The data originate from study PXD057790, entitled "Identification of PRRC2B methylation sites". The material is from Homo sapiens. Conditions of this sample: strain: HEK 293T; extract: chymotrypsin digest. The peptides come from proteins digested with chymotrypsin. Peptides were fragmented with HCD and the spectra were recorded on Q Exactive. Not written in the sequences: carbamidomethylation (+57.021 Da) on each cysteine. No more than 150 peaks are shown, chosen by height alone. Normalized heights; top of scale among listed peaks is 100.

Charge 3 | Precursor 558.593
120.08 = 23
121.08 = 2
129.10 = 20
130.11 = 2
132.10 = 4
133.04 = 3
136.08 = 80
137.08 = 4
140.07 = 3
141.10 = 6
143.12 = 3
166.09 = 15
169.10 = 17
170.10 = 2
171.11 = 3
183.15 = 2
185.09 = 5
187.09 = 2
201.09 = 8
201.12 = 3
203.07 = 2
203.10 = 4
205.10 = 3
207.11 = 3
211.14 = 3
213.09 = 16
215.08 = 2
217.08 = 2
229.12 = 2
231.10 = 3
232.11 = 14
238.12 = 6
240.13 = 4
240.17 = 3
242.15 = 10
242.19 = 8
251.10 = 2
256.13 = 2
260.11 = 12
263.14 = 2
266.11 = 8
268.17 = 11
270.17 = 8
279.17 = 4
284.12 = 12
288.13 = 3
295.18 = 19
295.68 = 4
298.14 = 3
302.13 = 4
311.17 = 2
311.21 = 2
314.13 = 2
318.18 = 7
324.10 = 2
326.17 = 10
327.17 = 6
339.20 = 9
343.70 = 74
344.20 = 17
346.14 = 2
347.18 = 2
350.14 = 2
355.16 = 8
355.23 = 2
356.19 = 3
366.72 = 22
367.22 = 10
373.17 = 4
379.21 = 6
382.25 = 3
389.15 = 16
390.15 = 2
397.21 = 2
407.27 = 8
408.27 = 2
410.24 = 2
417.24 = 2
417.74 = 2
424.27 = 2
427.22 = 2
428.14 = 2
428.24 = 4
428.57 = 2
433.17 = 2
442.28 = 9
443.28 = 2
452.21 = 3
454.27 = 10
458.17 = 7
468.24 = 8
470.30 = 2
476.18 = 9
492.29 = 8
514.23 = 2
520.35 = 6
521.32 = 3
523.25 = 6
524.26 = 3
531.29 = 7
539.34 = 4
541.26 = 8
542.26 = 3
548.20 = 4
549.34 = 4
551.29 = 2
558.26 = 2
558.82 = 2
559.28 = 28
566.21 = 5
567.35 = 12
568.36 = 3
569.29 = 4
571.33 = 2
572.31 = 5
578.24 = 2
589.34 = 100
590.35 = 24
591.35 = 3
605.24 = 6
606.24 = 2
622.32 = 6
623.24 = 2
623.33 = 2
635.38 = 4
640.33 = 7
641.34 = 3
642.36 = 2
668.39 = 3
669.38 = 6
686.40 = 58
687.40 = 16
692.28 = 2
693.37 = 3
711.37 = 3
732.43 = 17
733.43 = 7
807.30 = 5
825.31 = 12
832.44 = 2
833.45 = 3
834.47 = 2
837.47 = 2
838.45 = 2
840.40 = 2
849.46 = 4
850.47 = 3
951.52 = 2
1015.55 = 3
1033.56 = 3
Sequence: CVESFSDYPPLGRF - 99%
Modifications: only the fixed ones | Molecular formula: C76H108N18O23S | Calculated mass: 1672.7555 Da | Backbone bonds with an ion: 9 of 13 | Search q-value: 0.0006 | Peptide ends: one end was not made by the enzyme | Stretches of unproven order: C1-V2, F5-D7, G12-R13
Identified fragments: 589.34 y5, 136.08 imm Y, 343.70 y6(2+), 686.40 y6, 590.35 y5 iso1, 120.08 imm F, 295.18 y5(2+), 344.20 y6(2+) iso1, 687.40 y6 iso1, 389.15 b3, 166.09 y1, 232.11 a2, 260.11 b2, 825.31 b7, 268.17 PLG internal, 476.18 b4, 492.29 y4, 458.17 b4-H2O, 605.24 b5-H2O, 669.38 y6-NH3, 379.21 y3, 572.31 y5-NH3, 807.30 b7-H2O, 295.68 y5(2+) iso1, 137.08 imm Y iso1, 849.46 y7, 133.04 a1, 171.11 LG internal, 850.47 y7 iso1, 143.12 LG-CO internal, 201.12 VE-CO internal, 591.35 y5 iso2, 211.14 PL internal, 692.28 b6-H2O, 183.15 PL-CO internal, 832.44 y7-NH3, 350.14 FSD internal, 203.07 SD internal, 390.15 b3 iso1, 606.24 b5-H2O iso1, 217.08 ES internal, 121.08 imm F iso1, 229.12 VE internal